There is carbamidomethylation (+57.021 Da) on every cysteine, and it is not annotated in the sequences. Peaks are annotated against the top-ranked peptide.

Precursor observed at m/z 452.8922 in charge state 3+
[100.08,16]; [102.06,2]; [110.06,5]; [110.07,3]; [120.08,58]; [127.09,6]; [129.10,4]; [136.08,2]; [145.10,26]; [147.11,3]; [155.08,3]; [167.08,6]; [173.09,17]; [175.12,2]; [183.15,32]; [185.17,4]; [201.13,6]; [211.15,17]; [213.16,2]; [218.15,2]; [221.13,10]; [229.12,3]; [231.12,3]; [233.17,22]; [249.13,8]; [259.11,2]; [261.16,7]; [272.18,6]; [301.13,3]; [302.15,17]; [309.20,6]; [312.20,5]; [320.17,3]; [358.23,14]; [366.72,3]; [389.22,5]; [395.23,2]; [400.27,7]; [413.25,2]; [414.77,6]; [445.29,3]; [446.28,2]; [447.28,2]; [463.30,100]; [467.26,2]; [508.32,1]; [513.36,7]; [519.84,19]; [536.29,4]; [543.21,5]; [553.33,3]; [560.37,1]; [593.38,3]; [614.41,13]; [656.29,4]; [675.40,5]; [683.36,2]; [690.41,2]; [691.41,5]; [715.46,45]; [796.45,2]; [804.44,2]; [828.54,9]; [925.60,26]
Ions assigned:
120.08 immonium F
201.13 y2-NH3
389.22 y4
543.21 b4-H2O
536.29 y5
129.10 y1-H2O
656.29 b5-H2O
147.11 y1
110.07 immonium H
683.36 y6
136.08 immonium Y
796.45 y7
102.06 a1
467.26 y8++
218.15 y2
Call: EMYHLFFGNAK (firm, 99%)
Elemental formula: C64H89N15O16S
Calculated monoisotopic mass: 1355.6332 Da
Measured neutral mass: 1355.655 Da
Residues whose order the peaks leave open: E1-Y3, G8-N9
Probably co-isolated: ATFLPLTTIKPR/3 at m/z 453.28, with b2 173.09, y1 175.12, y2 272.18, b3 320.17, y3 400.27, y4 513.36, y5 614.41, y6 715.46, y7 828.54, y8 925.60

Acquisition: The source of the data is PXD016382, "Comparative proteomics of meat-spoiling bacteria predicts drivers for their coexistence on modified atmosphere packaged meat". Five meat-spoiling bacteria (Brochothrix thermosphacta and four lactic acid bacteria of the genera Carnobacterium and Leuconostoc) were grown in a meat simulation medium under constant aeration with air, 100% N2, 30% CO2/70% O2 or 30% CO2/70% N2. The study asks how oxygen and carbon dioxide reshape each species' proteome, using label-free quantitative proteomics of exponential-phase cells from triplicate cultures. Peptides were generated by digestion with trypsin. Fragmentation was carried out by HCD, with Q Exactive HF-X as the instrument.